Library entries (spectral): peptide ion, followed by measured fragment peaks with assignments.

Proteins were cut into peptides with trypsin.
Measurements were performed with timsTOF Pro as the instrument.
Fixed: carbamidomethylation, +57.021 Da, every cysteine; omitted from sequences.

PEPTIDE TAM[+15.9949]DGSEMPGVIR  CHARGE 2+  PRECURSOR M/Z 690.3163
208.073 8
220.079 6
288.199 14 y2
306.070 6
390.113 7
396.145 9
423.197 7
425.109 6
435.154 7 b4
446.298 7
479.776 12
480.134 8
491.143 6
505.176 8
508.267 13
518.218 7
536.240 8
541.342 86 y5
572.290 6
579.266 10
580.187 8
582.206 8
586.270 11
594.208 7
621.786 14
626.202 7
637.323 7
639.789 10 y12 2+
642.264 7
654.216 7
655.321 7
660.316 18
661.784 9
667.207 9
669.083 8
672.235 10
672.383 58 y6
672.803 6
674.715 9
679.195 7
681.309 38 precursor-H2O 2+
682.807 21
749.312 6
757.283 6
801.424 46 y7
839.293 26 b8
888.452 11 y8
889.457 28
945.481 55 y9
948.510 8
970.424 6
982.449 8
983.352 15
992.478 6
1060.508 28 y10
1092.417 7 b11
1120.505 13
1138.457 15
1190.538 32 y11-NH3
1207.538 65 y11
1231.403 12
1280.595 6
1315.616 68
1379.588 100
How sure: 0.99